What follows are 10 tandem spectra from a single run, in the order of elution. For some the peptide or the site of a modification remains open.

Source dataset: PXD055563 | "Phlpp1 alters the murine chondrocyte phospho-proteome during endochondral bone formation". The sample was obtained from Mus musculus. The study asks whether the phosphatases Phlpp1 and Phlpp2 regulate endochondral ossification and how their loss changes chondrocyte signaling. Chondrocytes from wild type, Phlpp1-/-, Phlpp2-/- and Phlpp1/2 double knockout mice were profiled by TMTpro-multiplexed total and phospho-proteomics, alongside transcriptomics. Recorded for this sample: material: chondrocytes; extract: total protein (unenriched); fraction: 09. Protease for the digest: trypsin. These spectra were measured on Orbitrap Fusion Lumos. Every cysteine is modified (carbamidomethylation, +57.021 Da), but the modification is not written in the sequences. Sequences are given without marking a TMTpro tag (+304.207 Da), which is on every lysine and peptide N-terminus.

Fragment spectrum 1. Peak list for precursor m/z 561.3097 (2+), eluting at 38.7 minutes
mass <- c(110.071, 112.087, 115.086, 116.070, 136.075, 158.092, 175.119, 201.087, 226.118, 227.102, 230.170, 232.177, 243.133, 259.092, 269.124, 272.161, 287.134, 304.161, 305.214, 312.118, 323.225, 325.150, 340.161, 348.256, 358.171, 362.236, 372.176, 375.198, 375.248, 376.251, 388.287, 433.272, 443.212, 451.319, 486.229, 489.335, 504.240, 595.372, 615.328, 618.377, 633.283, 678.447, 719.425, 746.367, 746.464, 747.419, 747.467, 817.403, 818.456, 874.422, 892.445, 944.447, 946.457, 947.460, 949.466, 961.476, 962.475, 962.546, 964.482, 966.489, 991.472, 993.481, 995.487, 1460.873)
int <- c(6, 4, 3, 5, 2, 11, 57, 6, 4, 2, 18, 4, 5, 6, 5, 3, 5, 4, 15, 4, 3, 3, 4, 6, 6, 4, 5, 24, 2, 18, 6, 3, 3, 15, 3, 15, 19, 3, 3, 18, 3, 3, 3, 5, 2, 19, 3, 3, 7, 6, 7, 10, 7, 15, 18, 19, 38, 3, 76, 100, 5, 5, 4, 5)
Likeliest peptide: AIEEAER
Probability: 0.50
Could also be: ALEEAER - 0.50
Peak assignments (first sequence): 175.12 [y1], 304.16 [y2], 375.20 [y3], 504.24 [y4], 633.28 [y5], 746.37 [y6], 376.25 [b1], 489.34 [b2], 618.38 [b3], 747.42 [b4], 818.46 [b5], 158.09 [y1-NH3], 287.13 [y2-NH3], 358.17 [y3-NH3], 486.23 [y4-H2O], 348.26 [a1], 719.43 [a4], 372.18 [internal IEE], 443.21 [internal IEEA], 112.09 [immonium R-NH3], 305.21 [intact tag]

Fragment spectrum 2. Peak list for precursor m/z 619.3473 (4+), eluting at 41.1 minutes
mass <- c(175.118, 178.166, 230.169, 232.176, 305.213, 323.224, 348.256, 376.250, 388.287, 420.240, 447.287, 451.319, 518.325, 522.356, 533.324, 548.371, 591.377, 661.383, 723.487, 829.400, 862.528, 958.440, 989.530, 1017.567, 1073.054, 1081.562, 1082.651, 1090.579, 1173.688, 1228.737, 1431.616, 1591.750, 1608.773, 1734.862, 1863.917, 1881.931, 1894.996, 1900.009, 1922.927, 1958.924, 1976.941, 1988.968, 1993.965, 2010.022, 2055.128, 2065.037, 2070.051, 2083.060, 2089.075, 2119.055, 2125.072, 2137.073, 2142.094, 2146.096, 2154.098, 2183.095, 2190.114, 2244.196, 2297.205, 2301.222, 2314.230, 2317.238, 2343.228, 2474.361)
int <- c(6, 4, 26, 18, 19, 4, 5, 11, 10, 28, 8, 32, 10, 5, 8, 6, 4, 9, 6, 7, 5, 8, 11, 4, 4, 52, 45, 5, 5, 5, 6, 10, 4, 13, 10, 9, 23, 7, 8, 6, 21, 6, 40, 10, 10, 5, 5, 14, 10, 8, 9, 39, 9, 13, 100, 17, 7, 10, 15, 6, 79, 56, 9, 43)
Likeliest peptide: DLQGRDEQSEEKK
Probability: 0.90
Could also be: none close
Modifications: only the fixed ones
Formula: C86[13C]21H179N23[15N]6O36
Error: +0.3 ppm
Peak assignments: 451.32 [y1], 1228.74 [y5], 2055.13 [y12], 420.24 [b1], 533.32 [b2], 661.38 [b3], 989.53 [b6], 1591.75 [b11], 2474.36 [prec], 305.21 [intact tag]

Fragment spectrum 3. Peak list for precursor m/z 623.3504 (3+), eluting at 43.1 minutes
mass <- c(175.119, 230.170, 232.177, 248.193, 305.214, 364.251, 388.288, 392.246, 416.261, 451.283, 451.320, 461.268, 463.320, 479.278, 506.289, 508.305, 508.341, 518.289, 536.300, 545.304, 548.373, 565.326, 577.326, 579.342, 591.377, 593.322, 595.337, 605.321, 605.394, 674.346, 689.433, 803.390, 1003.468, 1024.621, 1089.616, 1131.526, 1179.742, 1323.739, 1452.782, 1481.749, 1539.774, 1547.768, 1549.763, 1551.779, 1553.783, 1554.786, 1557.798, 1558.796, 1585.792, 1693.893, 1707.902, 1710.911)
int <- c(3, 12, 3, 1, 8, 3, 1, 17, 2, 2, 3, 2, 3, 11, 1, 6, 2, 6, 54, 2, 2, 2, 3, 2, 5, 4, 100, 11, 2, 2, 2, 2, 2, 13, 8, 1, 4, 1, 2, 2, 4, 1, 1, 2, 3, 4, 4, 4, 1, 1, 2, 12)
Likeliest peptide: KQAEEEELQR
Probability: 0.90
Could also be: none close
Modifications: only the fixed ones
Formula: C67[13C]14H136N18[15N]4O27
Error: -0.1 ppm
Peak assignments: 175.12 [y1], 416.26 [y3], 545.30 [y4], 674.35 [y5], 803.39 [y6], 1003.47 [y8], 1131.53 [y9], 1323.74 [b6], 1452.78 [b7], 305.21 [intact tag]

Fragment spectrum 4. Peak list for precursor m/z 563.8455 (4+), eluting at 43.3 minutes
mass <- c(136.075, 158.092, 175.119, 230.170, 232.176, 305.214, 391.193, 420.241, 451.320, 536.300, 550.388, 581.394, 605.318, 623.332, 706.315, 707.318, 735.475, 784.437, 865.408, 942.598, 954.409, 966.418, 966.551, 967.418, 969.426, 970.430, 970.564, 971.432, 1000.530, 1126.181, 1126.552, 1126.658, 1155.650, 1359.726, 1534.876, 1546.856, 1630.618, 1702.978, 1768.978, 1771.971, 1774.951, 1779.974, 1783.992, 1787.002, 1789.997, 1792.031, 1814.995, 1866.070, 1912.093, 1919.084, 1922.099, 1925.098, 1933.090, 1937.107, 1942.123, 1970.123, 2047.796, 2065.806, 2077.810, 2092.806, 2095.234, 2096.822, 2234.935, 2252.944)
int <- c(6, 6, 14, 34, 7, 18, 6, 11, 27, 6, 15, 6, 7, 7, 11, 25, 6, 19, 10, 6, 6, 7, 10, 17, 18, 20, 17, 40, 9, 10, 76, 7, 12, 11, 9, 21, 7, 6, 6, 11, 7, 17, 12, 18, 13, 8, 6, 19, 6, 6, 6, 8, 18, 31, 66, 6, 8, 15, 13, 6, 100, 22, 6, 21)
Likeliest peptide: KSESDKDVK
Probability: 0.90
Could also be: none close
Modifications: only the fixed ones
Formula: C74[13C]28H174N16[15N]8O30
Error: -0.0 ppm
Peak assignments: 451.32 [y1], 550.39 [y2], 1155.65 [b5], 1702.98 [b7], 305.21 [intact tag]

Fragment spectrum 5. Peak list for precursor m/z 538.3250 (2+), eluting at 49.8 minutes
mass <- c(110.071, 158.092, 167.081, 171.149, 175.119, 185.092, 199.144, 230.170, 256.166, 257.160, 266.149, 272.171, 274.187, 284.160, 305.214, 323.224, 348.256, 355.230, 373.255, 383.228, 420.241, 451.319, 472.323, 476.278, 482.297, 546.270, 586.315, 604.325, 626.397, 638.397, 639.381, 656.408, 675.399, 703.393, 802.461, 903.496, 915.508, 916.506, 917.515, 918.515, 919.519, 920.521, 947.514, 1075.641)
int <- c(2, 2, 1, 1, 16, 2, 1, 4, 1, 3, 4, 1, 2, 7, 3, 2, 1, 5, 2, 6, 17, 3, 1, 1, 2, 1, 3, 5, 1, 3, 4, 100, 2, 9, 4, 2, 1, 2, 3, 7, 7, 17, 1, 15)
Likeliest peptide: DPSVVVR
Probability: 0.99
Could also be: none close
Modifications: only the fixed ones
Formula: C41[13C]7H83N11[15N]2O14
Error: -0.3 ppm
Peak assignments: 175.12 [y1], 274.19 [y2], 373.26 [y3], 472.32 [y4], 656.41 [y6], 420.24 [b1], 604.33 [b3], 703.39 [b4], 802.46 [b5], 158.09 [y1-NH3], 257.16 [y2-NH3], 638.40 [y6-H2O], 639.38 [y6-NH3], 586.32 [b3-H2O], 675.40 [a4], 1075.64 [prec], 167.08 [internal PS-H2O], 171.15 [internal VV-CO], 185.09 [internal PS], 199.14 [internal VV], 266.15 [internal PSV-H2O], 284.16 [internal PSV], 383.23 [internal PSVV], 482.30 [internal PSVVV], 305.21 [intact tag]

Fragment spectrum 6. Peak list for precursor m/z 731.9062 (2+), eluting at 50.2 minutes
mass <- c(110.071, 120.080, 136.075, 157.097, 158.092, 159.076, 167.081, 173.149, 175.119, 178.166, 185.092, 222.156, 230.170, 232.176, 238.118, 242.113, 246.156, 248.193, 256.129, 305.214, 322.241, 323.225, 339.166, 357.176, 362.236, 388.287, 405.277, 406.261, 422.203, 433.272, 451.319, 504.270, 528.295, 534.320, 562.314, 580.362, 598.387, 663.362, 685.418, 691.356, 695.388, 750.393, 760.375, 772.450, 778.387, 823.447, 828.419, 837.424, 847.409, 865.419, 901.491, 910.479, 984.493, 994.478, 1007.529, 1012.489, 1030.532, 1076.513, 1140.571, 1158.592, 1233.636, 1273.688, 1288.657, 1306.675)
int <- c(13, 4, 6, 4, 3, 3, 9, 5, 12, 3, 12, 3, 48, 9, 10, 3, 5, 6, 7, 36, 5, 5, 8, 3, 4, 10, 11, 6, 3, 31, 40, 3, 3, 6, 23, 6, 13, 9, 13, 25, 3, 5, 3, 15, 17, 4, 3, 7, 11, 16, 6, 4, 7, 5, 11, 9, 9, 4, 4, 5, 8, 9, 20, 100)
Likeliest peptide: QEESSFK
Probability: 0.99
Could also be: none close
Modifications: only the fixed ones
Formula: C52[13C]14H105N11[15N]4O21
Error: +1.2 ppm
Peak assignments: 451.32 [y1], 598.39 [y2], 685.42 [y3], 772.45 [y4], 901.49 [y5], 1030.53 [y6], 433.27 [b1], 562.31 [b2], 691.36 [b3], 778.39 [b4], 865.42 [b5], 1012.49 [b6], 760.38 [b4-H2O], 847.41 [b5-H2O], 994.48 [b6-H2O], 405.28 [a1], 534.32 [a2], 663.36 [a3], 750.39 [a4], 837.42 [a5], 984.49 [a6], 120.08 [immonium F], 305.21 [intact tag]

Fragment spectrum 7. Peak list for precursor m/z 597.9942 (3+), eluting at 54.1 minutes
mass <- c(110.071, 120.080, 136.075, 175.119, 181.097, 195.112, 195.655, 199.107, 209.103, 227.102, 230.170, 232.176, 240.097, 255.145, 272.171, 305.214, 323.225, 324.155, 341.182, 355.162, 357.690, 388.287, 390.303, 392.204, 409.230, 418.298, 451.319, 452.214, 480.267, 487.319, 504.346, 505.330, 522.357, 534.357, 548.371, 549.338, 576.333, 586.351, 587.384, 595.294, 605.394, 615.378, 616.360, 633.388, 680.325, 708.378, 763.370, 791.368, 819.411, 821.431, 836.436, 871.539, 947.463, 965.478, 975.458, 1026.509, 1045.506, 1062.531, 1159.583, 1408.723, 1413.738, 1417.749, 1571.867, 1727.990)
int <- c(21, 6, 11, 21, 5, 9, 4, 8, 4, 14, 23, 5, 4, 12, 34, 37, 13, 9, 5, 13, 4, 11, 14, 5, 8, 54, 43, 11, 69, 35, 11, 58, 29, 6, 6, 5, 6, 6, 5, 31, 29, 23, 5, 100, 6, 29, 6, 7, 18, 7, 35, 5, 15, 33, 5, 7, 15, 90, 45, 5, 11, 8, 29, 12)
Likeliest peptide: LSQPPEQLDAHPR
Probability: 0.99
Could also be: none close
Modifications: only the fixed ones
Formula: C72[13C]7H127N21[15N]2O24
Error: +0.4 ppm
Peak assignments: 175.12 [y1], 272.17 [y2], 409.23 [y3], 480.27 [y4], 595.29 [y5], 708.38 [y6], 836.44 [y7], 965.48 [y8], 1062.53 [y9], 1159.58 [y10], 418.30 [b1], 505.33 [b2], 633.39 [b3], 255.15 [y2-NH3], 392.20 [y3-NH3], 819.41 [y7-NH3], 947.46 [y8-H2O], 1045.51 [y9-NH3], 487.32 [b2-H2O], 615.38 [b3-H2O], 616.36 [b3-NH3], 390.30 [a1], 605.39 [a3], 195.11 [internal PP], 199.11 [internal PE-CO], 209.10 [internal AH], 227.10 [internal PE], 324.16 [internal PPE], 355.16 [internal PEQ], 452.21 [internal QPPE], 680.33 [internal PPEQLD], 110.07 [immonium H], 305.21 [intact tag]

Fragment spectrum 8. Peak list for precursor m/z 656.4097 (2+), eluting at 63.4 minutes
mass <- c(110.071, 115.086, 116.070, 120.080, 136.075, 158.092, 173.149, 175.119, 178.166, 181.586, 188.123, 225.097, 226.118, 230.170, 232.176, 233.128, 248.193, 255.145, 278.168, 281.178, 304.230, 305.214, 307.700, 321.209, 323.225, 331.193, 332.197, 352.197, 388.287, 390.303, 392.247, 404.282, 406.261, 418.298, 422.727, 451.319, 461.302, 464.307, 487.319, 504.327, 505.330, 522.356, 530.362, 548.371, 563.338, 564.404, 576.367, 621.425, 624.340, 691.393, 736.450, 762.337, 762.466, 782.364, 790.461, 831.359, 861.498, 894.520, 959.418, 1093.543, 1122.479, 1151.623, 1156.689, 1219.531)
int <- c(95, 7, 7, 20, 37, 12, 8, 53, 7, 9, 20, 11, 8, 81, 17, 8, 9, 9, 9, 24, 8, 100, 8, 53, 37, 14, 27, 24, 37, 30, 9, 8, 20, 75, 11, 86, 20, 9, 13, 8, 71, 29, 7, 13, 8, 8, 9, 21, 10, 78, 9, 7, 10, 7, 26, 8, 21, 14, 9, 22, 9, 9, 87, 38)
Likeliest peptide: LSADVAK
Probability: 0.99
Could also be: none close
Modifications: only the fixed ones
Formula: C46[13C]14H104N10[15N]4O17
Error: -0.5 ppm
Peak assignments: 451.32 [y1], 522.36 [y2], 621.43 [y3], 736.45 [y4], 894.52 [y6], 418.30 [b1], 505.33 [b2], 576.37 [b3], 691.39 [b4], 790.46 [b5], 861.50 [b6], 487.32 [b2-H2O], 390.30 [a1], 548.37 [a3], 762.47 [a5], 305.21 [intact tag]

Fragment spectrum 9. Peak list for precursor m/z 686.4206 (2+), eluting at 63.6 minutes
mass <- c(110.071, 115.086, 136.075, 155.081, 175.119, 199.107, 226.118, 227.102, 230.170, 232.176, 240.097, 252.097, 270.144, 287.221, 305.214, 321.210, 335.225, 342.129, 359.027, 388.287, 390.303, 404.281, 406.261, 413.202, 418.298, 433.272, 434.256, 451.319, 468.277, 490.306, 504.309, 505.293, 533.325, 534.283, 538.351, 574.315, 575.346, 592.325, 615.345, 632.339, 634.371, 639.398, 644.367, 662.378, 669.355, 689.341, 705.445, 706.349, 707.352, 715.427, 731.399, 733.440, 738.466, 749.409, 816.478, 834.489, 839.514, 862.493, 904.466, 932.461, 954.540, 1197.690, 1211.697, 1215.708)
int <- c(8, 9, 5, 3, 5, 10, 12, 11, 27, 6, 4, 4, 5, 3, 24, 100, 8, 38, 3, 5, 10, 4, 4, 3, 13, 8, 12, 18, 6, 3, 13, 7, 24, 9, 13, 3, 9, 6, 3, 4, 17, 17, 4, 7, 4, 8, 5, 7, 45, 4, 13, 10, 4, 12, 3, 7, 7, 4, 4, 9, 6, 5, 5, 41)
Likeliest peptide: LDTVTSK
Probability: 0.99
Could also be: none close
Modifications: only the fixed ones
Formula: C48[13C]14H108N10[15N]4O19
Error: +0.0 ppm
Peak assignments: 451.32 [y1], 538.35 [y2], 639.40 [y3], 738.47 [y4], 839.51 [y5], 954.54 [y6], 418.30 [b1], 533.33 [b2], 634.37 [b3], 733.44 [b4], 834.49 [b5], 715.43 [b4-H2O], 816.48 [b5-H2O], 390.30 [a1], 705.45 [a4], 305.21 [intact tag]

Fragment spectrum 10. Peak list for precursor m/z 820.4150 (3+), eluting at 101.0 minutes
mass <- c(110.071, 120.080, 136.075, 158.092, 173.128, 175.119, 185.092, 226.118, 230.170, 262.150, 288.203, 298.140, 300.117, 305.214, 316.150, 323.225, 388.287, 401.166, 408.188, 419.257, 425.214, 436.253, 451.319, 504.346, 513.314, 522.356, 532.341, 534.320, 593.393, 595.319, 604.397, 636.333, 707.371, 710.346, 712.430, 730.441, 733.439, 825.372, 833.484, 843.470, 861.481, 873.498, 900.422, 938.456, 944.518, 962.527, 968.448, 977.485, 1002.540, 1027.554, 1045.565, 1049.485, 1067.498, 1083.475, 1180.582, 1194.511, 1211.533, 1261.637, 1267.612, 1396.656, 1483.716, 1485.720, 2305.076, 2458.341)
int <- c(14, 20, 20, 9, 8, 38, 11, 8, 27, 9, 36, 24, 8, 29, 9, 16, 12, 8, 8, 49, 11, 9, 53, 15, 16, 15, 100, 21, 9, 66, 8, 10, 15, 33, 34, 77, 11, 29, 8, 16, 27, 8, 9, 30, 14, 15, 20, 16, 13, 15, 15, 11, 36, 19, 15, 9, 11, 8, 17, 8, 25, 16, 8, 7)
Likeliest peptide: NLPTMTTESLEIDDGLYSR
Probability: 0.99
Could also be: none close
Modifications: only the fixed ones
Formula: C99[13C]7H172N24[15N]2O38S
Error: +0.4 ppm
Peak assignments: 175.12 [y1], 262.15 [y2], 425.21 [y3], 595.32 [y5], 710.35 [y6], 825.37 [y7], 938.46 [y8], 1067.50 [y9], 1180.58 [y10], 1267.61 [y11], 1396.66 [y12], 419.26 [b1], 532.34 [b2], 730.44 [b4], 861.48 [b5], 962.53 [b6], 158.09 [y1-NH3], 408.19 [y3-NH3], 1049.49 [y9-H2O], 712.43 [b4-H2O], 843.47 [b5-H2O], 944.52 [b6-H2O], 1045.57 [b7-H2O], 1261.64 [b9-H2O], 504.35 [a2], 833.48 [a5], 401.17 [internal IDDG], 136.08 [immonium Y], 305.21 [intact tag]